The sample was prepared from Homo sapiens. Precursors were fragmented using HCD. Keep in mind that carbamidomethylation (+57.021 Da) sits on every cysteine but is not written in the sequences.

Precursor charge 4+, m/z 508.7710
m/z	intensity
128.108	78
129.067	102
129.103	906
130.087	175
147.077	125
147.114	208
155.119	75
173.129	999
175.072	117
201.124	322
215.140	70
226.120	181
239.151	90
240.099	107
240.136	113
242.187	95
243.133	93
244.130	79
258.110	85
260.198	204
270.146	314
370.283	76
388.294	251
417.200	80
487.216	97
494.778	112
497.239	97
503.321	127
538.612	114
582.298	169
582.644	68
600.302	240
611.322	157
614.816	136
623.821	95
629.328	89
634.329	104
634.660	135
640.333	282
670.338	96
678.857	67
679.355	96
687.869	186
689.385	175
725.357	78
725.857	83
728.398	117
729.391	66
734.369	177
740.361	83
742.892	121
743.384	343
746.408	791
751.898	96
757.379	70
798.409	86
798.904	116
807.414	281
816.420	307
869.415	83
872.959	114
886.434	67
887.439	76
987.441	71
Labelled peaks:
- y1-H2O, 129.103
- y1-NH3, 130.087
- int(SS-CO), 147.077
- y1, 147.114
- a2, 173.129
- int(SS), 175.072
- b2, 201.124
- int(IE-CO), 215.140
- int(EQ-H2O), 240.099
- y2-H2O, 242.187
- int(IE), 243.133
- int(DK), 244.130
- int(EQ), 258.110
- y2, 260.198
- b3-H2O, 270.146
- y3-H2O, 370.283
- y3, 388.294
- int(SSIE), 417.200
- y9^2+, 494.778
- y4, 503.321
- y16^3+, 611.322
- y11-H2O^2+, 614.816
- y11^2+, 623.821
- b17^3+, 629.328
- y17^3+, 640.333
- y12-H2O^2+, 678.857
- y12-NH3^2+, 679.355
- y12^2+, 687.869
- y6, 689.385
- y7-H2O, 728.398
- y13-H2O^2+, 742.892
- y13-NH3^2+, 743.384
- y7, 746.408
- y13^2+, 751.898
- y14-H2O^2+, 807.414
- y14^2+, 816.420
- y15^2+, 872.959
Potential peptides:
1) ISSIEQKEENKGGEDKLK - confident
Mods: none
Molecular formula: C85H146N24O33
Monoisotopic mass: 2031.0484 Da
Error: +3.2 ppm
Intensity explained: 74%
Cleavages seen: 14 of 17
Organism: Homo sapiens